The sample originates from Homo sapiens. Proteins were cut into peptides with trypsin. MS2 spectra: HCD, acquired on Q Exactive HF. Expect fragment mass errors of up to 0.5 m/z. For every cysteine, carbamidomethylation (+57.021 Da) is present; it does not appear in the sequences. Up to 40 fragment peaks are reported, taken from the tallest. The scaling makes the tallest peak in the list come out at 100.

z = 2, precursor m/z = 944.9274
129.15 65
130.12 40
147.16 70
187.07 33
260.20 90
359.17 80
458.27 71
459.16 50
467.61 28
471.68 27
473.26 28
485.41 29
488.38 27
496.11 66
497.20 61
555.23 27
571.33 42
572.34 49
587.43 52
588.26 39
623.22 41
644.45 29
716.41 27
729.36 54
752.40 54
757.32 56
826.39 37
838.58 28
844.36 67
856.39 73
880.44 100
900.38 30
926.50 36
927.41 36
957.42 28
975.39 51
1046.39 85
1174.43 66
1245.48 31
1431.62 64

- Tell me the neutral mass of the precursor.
  Take the m/z, subtract 1.00728, multiply what remains by 2, and you get 1887.840 Da.

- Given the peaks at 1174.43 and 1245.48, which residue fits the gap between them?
  The residue mass of alanine (A) is 71.04, which matches the gap of 71.05.

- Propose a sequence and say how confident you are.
  1. SGACEDHSMAQAGEVVLK - confident, 99%

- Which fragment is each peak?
  129.15	y1-H2O
147.16	y1
260.20	y2
359.17	y3
488.38	b9++
587.43	y5
644.45	y6
716.41	b14++
729.36	a7
757.32	b7
826.39	b8-H2O
844.36	b8
957.42	b9-H2O
975.39	b9
1046.39	b10
1174.43	b11
1245.48	b12
1431.62	b14

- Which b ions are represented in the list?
  b7, b8, b9, b10, b11, b12 and b14.

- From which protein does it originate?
  Copper-transporting ATPase 1 (ATP7A, Q04656), residues 157 to 174.

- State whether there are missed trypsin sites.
  Missed sites: 0.

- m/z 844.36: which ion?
  Ion b8 is the peak at m/z 844.36: the first 8 residues (SGACEDHS), charge 1+.